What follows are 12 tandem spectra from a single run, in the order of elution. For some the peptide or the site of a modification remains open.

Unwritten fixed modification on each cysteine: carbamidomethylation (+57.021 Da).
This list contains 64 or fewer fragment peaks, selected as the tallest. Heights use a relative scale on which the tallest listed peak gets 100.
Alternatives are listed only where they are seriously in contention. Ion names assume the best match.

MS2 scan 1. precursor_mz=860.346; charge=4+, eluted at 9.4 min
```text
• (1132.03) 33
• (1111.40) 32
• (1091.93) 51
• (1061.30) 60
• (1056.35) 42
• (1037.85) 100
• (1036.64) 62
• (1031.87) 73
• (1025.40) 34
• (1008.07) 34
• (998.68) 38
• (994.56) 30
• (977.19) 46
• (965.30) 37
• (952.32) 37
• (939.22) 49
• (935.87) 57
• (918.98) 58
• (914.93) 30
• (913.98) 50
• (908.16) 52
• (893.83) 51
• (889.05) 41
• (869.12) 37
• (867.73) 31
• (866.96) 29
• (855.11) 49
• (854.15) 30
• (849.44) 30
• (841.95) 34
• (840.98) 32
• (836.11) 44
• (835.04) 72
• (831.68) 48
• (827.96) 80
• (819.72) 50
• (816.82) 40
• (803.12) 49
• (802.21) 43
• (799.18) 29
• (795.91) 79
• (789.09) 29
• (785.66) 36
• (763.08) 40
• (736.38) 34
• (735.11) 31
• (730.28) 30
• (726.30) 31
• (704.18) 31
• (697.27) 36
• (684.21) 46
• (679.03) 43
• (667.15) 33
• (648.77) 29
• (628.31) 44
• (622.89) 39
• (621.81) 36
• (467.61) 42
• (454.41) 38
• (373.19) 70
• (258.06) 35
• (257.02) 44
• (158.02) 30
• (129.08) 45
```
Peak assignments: no assignments
First choice: none found

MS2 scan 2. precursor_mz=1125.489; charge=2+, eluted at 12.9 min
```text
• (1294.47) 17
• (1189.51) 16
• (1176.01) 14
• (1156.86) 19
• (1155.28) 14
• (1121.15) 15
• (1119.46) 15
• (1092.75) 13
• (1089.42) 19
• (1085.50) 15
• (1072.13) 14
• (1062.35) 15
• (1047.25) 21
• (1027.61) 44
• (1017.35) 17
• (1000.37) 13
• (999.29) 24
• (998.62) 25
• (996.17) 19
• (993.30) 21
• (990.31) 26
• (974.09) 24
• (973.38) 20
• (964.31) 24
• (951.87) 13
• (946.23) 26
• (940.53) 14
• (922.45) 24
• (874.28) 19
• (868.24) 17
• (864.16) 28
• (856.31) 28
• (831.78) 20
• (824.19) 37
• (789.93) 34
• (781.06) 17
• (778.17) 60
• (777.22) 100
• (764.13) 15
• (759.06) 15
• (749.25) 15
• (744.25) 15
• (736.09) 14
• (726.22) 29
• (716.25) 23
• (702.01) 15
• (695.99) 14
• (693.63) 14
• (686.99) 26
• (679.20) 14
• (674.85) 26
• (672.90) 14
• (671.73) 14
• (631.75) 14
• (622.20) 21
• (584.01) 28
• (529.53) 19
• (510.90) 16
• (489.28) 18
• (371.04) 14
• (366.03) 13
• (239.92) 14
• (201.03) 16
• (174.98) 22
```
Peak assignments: no assignments
First choice: not identified

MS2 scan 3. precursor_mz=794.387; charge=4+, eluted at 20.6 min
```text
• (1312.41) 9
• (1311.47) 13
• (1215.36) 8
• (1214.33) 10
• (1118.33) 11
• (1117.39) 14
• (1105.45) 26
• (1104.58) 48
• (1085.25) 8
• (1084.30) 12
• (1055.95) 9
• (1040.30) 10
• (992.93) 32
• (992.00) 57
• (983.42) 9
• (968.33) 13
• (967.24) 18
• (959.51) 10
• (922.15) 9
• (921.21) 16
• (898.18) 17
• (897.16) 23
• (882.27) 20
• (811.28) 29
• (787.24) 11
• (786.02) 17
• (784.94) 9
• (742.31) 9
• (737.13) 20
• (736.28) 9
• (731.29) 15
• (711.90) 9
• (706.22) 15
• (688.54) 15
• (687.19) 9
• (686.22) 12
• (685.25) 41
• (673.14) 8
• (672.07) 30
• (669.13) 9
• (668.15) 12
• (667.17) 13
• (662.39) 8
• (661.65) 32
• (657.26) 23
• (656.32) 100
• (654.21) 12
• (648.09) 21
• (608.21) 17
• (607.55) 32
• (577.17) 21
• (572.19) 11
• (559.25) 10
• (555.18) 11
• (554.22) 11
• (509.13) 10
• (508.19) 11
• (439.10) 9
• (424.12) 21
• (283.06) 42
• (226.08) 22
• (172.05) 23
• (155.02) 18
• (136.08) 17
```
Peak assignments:
  136.08 imm(Y)
  439.10 y3
  554.22 b5-H2O
  559.25 y4-NH3 or y9(2+)
  572.19 b5
  656.32 y11(2+)
  661.65 y19(3+)
  685.25 b6
  686.22 b6 iso1
  992.00 y19(2+)
  1055.95 y21(2+)
  1104.58 y22(2+)
  1117.39 y9
  1118.33 y9 iso1
  1311.47 y11
  1312.41 y11 iso1
First choice: QQLAMLPGQPGAPSGSGSAQPPPGQQMHYTR, probability 0.90

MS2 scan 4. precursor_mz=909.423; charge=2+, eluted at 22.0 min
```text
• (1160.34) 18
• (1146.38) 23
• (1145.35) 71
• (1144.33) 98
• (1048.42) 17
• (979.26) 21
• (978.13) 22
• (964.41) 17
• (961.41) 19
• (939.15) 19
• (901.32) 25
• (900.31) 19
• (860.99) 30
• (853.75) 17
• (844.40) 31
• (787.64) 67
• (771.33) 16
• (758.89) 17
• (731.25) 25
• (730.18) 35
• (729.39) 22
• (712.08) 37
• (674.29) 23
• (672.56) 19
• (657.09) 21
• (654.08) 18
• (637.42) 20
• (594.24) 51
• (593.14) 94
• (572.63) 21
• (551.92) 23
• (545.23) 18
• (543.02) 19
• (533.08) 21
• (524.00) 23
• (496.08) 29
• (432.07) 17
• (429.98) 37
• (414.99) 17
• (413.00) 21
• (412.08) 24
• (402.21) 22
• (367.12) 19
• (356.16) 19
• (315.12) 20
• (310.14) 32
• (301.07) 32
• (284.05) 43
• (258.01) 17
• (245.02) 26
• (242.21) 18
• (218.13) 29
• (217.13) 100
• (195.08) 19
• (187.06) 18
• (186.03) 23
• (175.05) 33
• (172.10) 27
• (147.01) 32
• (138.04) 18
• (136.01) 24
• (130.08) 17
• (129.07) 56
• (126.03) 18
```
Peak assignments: no assignments
First choice: unassigned

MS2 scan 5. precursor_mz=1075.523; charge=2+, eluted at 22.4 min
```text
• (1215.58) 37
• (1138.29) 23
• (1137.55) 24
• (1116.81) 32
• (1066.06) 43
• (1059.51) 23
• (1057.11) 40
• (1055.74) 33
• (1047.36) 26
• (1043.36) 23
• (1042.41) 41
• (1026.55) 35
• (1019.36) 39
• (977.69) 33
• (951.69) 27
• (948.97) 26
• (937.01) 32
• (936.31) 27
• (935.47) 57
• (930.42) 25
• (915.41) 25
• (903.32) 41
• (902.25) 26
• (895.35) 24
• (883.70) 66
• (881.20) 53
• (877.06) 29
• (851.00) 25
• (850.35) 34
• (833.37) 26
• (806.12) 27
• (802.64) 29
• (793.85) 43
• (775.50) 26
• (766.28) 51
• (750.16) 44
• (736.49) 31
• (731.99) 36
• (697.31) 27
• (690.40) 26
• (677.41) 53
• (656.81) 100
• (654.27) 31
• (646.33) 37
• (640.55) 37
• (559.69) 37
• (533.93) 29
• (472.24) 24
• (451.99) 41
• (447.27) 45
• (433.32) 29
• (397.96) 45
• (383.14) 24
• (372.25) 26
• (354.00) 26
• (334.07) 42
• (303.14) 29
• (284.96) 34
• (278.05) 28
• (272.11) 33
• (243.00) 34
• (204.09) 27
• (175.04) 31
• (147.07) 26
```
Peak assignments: no assignments
First choice: unidentified

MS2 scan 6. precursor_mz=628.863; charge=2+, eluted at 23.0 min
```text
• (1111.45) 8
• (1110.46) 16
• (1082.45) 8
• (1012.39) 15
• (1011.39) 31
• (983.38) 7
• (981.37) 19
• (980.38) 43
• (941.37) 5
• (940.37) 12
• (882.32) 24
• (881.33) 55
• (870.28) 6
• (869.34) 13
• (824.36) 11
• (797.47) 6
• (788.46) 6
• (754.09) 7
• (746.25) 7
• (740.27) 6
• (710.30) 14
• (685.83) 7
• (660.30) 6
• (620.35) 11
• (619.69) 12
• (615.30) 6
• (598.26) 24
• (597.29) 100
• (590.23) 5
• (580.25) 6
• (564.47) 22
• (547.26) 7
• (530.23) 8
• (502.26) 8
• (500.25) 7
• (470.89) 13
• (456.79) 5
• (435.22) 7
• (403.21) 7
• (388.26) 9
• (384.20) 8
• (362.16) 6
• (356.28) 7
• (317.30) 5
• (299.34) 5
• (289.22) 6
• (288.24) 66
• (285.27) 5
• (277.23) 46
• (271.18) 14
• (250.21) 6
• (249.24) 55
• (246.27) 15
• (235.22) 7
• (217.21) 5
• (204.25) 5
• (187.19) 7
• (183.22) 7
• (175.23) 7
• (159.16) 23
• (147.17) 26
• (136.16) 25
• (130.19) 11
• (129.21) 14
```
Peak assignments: no assignments
First choice: unidentified

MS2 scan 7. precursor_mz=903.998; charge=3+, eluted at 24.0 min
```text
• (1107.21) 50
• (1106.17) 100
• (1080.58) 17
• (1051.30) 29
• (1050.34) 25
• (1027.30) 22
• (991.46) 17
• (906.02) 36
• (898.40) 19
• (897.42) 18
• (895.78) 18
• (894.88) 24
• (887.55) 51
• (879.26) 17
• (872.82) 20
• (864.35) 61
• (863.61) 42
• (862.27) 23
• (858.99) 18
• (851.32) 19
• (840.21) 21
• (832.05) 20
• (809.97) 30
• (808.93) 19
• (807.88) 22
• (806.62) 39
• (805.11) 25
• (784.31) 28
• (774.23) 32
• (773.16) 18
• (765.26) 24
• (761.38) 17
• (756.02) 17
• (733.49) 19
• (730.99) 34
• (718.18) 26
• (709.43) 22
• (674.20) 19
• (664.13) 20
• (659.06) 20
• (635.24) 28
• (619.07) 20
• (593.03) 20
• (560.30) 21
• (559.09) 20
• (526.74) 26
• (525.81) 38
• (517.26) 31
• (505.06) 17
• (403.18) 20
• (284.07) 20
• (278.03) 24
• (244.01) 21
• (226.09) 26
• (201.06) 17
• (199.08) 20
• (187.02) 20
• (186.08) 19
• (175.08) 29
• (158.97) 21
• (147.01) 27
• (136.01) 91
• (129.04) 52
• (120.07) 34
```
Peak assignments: no assignments
First choice: no reliable match

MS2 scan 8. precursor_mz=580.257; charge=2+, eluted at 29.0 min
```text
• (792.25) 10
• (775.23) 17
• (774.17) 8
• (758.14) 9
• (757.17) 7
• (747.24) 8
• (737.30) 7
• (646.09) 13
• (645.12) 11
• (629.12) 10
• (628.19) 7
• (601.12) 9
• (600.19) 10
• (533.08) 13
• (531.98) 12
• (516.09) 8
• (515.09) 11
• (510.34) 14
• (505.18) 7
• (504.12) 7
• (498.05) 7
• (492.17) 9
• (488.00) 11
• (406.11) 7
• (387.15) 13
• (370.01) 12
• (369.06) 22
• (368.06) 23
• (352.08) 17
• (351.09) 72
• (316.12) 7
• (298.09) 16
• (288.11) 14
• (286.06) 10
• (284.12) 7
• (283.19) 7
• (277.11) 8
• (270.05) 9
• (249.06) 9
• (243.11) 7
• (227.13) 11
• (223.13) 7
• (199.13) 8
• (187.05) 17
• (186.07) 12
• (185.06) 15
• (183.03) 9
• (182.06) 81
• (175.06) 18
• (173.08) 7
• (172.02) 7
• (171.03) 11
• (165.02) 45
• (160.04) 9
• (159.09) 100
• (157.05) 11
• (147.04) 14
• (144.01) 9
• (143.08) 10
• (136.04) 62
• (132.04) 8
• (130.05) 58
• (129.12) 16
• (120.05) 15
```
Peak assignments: no assignments
First choice: no peptide assigned

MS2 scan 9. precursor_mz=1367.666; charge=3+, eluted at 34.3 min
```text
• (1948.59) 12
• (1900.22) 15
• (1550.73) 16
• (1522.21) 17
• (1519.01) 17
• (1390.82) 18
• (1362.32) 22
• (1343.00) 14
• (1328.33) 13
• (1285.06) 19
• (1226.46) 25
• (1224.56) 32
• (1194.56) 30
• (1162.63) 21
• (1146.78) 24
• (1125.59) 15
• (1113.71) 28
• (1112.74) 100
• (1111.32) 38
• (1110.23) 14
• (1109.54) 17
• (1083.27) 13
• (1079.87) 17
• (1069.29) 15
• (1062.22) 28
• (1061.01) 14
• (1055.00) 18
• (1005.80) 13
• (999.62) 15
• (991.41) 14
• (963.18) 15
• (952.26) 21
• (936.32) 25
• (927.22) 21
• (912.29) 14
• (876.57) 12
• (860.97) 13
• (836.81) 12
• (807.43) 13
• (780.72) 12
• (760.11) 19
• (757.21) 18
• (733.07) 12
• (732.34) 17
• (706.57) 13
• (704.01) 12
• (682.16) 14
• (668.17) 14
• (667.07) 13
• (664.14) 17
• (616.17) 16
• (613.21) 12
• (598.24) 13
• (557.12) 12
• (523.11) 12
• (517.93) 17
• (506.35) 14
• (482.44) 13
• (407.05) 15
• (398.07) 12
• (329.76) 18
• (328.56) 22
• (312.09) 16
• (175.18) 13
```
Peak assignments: no assignments
First choice: no peptide assigned

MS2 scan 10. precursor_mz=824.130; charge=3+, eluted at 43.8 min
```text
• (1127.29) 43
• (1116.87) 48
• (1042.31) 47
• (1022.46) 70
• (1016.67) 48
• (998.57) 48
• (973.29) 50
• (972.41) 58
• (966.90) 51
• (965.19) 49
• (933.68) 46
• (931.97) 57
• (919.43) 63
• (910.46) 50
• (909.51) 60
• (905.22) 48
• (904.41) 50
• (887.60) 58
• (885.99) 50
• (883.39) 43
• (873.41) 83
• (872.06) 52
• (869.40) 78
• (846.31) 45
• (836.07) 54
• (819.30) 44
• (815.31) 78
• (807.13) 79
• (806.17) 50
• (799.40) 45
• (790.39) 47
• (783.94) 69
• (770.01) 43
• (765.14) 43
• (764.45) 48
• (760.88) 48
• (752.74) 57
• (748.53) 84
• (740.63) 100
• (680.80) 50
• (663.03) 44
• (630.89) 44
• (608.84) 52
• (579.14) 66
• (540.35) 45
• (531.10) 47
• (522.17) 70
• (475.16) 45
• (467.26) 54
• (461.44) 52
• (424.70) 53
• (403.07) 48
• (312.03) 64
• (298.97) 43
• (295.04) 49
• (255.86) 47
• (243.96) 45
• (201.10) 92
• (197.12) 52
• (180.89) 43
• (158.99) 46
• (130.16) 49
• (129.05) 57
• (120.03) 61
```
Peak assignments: no assignments
First choice: not identified

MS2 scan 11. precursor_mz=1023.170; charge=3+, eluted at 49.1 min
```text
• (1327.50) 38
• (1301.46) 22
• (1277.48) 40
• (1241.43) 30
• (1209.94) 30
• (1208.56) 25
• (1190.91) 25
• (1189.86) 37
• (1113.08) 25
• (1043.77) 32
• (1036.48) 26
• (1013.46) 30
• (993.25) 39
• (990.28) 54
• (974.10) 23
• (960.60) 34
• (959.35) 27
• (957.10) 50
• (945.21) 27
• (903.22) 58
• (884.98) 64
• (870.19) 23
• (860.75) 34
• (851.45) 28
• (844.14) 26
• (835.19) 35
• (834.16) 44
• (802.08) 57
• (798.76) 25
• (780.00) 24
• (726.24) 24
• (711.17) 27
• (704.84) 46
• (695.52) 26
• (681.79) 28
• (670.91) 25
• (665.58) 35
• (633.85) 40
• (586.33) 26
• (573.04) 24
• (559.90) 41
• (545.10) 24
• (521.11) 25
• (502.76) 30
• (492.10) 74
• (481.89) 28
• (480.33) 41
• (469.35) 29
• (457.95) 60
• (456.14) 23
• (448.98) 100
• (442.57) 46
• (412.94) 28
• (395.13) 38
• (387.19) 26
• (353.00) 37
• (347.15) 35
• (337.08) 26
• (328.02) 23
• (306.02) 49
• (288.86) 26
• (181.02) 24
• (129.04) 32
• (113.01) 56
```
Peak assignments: no assignments
First choice: no reliable match

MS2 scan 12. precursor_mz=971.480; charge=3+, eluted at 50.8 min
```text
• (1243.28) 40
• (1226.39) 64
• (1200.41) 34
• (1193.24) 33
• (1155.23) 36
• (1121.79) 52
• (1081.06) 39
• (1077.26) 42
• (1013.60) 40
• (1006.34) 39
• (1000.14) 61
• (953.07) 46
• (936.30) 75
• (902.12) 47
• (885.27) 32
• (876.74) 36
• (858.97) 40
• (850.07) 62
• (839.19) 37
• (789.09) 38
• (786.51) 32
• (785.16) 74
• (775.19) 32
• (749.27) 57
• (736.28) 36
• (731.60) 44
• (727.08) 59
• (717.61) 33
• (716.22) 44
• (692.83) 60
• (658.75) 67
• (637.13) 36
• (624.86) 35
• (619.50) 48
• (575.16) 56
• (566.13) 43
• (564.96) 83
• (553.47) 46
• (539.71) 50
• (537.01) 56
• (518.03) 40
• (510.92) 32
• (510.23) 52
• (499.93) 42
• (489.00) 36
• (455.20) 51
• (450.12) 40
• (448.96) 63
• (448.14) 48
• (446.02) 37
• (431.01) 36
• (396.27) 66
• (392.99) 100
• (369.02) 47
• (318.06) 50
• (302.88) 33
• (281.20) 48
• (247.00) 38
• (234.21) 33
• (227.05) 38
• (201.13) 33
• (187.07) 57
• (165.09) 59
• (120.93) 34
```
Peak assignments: no assignments
First choice: no peptide assigned

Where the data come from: The study's record names Drosophila melanogaster and Homo sapiens. The proteins had been digested by trypsin. The mass spectrometer used for acquisition was Orbitrap Fusion. The fragment scans are low resolution (about ±0.5 m/z).